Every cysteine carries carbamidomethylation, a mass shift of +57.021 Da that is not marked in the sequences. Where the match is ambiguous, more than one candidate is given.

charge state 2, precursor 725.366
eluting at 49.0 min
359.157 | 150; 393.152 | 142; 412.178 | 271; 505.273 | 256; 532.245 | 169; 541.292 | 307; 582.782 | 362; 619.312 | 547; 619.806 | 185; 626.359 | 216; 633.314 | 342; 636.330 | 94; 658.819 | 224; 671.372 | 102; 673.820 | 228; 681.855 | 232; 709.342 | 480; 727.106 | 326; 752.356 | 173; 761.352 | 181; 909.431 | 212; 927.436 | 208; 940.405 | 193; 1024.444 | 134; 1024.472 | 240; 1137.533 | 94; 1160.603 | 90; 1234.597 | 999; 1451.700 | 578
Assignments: 633.314 = y(5); 909.431 = y(7) +FE; 1024.444 = y(8) +D; 1137.533 = y(9) +L; 1234.597 = y(10) +P; 681.855 = y(11)(2+) +K; 541.292 = b(5); 1160.603 = b(10)
Peptide: SKPLDFEITEDR
Match probability: 99%
Elemental formula: C63H100N16O23 | Monoisotopic mass: 1448.7147 Da | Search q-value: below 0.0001 | Precursor neutral mass: 1448.717 Da | Stretches of unproven order: F6-E7, I8-E10, D11-R12

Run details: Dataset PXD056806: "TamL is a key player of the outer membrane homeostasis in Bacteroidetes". This one is from Flavobacterium johnsoniae. Protease: trypsin. The experiment used timsTOF Pro as its mass spectrometer.